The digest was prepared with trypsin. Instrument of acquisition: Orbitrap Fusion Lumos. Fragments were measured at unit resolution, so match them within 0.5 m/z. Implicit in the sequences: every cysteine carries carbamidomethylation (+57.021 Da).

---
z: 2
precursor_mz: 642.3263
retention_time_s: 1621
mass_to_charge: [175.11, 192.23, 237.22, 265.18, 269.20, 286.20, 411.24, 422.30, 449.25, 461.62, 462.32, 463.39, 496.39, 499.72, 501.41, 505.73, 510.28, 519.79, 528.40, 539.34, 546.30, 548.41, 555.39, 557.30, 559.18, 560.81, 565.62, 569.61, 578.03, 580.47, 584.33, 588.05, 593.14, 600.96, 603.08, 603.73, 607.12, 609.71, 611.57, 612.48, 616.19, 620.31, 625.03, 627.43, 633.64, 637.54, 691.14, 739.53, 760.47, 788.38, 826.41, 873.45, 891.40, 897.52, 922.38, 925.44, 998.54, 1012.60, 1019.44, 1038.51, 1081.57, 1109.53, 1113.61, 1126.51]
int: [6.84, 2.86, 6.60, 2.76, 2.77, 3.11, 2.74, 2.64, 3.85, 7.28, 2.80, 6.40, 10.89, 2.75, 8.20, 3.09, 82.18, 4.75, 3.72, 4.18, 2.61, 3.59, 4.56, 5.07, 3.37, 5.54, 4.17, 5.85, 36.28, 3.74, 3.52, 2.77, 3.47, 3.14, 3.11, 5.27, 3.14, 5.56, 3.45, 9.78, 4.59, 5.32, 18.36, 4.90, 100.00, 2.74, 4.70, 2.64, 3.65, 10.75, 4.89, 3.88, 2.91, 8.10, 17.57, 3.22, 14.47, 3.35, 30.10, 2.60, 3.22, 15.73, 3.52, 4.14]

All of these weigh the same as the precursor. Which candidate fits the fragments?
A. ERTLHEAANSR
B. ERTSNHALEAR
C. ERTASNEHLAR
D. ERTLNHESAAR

Candidate C, ERTASNEHLAR.

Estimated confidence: 0.99
What each peak is: 633.64 precursor-H2O++ | 578.03 y(10)++ | 1109.53 b(10) | 998.54 y(9) | 496.39 y(4) | 788.38 b(7) | 897.52 y(8) | 175.11 y(1) | 826.41 y(7) | 449.25 y(8)++ | 925.44 b(8) | 1081.57 a(10) | 286.20 b(2) | 269.20 b(2)-NH3 | 499.72 y(9)++ | 739.53 y(6) | 1038.51 b(9)